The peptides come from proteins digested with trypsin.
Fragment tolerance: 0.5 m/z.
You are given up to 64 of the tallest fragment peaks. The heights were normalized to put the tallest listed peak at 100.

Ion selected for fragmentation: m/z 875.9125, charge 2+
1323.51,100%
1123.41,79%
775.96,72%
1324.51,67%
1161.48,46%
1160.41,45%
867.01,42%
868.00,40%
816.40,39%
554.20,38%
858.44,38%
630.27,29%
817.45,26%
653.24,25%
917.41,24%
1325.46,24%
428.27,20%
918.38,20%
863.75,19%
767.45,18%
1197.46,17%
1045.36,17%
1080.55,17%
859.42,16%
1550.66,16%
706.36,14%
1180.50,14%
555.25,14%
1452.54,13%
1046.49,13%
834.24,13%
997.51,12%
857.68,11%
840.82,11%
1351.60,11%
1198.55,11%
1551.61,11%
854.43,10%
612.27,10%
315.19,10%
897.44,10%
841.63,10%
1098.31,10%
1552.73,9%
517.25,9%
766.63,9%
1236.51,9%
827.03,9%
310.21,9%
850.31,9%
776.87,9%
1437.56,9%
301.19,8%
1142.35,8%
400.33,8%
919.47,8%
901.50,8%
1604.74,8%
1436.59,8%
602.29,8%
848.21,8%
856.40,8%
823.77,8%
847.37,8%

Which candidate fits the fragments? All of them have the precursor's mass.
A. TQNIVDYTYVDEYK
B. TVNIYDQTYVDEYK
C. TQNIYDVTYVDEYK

B. Matched ions (b and y): 10 for A, 18 for B and 9 for C.

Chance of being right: 0.99
Explained peaks: 1323.51: y10, 775.96: y12++, 1324.51: y10 M+1, 1160.41: y9, 867.01: precursor-H2O++, 816.40: y6, 554.20: y4, 817.45: y6 M+1, 653.24: y5, 917.41: y7, 428.27: b4, 1197.46: b10, 1045.36: y8, 1080.55: b9-H2O, 1550.66: y12, 706.36: b6, 1180.50: b10-NH3, 555.25: y4 M+1, 1046.49: y8 M+1, 834.24: b7, 1198.55: b10 M+1, 1551.61: y12 M+1, 315.19: b3, 1098.31: b9, 310.21: y2, 1437.56: y11 M+1, 1604.74: b13, 1436.59: y11